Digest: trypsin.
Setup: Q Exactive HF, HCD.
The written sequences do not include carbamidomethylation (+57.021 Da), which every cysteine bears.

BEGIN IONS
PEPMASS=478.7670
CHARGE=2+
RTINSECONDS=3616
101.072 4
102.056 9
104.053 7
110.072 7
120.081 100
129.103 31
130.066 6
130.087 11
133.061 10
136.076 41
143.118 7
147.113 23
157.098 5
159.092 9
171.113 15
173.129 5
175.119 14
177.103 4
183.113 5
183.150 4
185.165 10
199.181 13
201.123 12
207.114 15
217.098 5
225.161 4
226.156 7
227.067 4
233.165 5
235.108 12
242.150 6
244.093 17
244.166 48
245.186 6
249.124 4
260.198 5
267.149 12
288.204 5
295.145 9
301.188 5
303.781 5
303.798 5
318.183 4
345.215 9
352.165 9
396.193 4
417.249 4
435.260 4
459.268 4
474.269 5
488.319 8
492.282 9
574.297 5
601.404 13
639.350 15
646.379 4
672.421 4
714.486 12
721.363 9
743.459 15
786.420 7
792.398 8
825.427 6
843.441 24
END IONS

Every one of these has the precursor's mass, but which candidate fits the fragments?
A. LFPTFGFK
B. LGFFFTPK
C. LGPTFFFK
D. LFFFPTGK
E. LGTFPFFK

The answer is B.

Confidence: 99%
What each peak is:
m/z 120.081: imm(F)
m/z 244.166: y2
m/z 129.103: y1-H2O
m/z 843.441: y7
m/z 147.113: y1
m/z 639.350: y5
m/z 171.113: b2
m/z 267.149: internal-FF-CO
m/z 130.087: y1-NH3
m/z 295.145: internal-FF
m/z 352.165: internal-GFF
m/z 492.282: y4
m/z 345.215: y3
m/z 226.156: y2-H2O
m/z 786.420: y6
m/z 143.118: a2
m/z 825.427: y7-H2O
m/z 474.269: y4-H2O
m/z 249.124: internal-FT
m/z 396.193: internal-FFT
m/z 318.183: b3